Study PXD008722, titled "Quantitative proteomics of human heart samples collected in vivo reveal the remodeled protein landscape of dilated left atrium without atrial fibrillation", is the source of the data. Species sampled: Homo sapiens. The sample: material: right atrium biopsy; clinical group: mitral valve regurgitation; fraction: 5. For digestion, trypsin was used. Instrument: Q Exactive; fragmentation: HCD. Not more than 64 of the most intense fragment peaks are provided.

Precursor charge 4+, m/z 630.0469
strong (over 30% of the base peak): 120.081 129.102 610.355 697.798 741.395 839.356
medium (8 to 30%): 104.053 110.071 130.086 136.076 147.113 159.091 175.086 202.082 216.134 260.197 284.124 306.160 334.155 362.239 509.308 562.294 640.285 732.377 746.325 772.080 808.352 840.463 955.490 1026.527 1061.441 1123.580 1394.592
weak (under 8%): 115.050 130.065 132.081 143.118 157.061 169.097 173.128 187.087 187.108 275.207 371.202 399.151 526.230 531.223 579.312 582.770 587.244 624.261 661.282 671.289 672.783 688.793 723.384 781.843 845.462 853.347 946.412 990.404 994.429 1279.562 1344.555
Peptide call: FWAHEHWGLDDPADVMTFSKK
Estimated confidence: 0.99
Molecular formula: C117H161N29O32S | Mass error: +0.1 ppm | Intensity explained: 78% | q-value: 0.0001 | Protein match: 4-aminobutyrate aminotransferase, mitochondrial (ABAT, P80404) | Protein positions: 338-358 | Taxon: Homo sapiens | Observed mass: 2516.158 Da
Fragment matches: b11 2+ (697.798), b14 2+ (839.356), y6 (741.395), y5 (610.355), imm F (120.081), y1-H2O (129.102), y8 (955.490), internal-DPA (284.124), imm H (110.071), imm M (104.053), imm W (159.091), y4 (509.308), a2 (306.160), y1 (147.113), b2 (334.155), y10 2+ (562.294), y7 (840.463), internal-SK (216.134), y10 (1123.580), b6 (808.352), b11 (1394.592), b12 2+ (746.325), y3 (362.239), b10 2+ (640.285), y9 (1026.527), y1-NH3 (130.086), y2 (275.207), b11-H2O 2+ (688.793), internal-DDPA (399.151), b13 2+ (781.843), b7 (994.429), b5 (671.289), y6-H2O (723.384), b9 2+ (582.770), b10 (1279.562), b8 2+ (526.230), internal-PA (169.097), y6 2+ (371.202)